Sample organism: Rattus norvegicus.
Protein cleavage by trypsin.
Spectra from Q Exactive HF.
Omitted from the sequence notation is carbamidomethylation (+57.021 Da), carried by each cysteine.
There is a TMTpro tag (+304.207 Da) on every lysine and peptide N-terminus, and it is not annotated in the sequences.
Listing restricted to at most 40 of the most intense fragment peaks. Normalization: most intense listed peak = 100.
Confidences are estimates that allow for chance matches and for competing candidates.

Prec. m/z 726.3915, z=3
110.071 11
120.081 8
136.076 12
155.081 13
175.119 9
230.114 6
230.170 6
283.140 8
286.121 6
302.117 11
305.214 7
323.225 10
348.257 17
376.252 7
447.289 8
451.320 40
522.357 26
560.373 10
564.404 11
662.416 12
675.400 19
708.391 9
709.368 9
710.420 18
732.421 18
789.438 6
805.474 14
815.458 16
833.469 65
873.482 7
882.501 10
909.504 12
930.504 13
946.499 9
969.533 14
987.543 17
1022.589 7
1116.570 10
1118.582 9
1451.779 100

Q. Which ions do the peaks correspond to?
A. 833.469 is b6, 451.320 is y1, 522.357 is y2, 675.400 is b4, 732.421 is b5, 710.420 is y4, 987.543 is b8, 348.257 is a1, 815.458 is b6-18, 805.474 is a6, 969.533 is b8-18, 155.081 is int. PG, 136.076 is imm. Y, 302.117 is int. PGM[Oxidation], 1116.570 is b9-18, 560.373 is b3, 447.289 is b2, 305.214 is whole tag, 376.252 is b1, 873.482 is y5

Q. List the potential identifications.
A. AALDGTPGM[Oxidation]IGYGMAK, probability 0.99

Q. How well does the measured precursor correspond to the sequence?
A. The m/z calculates to 726.3912, so the error is +0.4 ppm.

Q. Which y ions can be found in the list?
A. y1, y2, y4 and y5.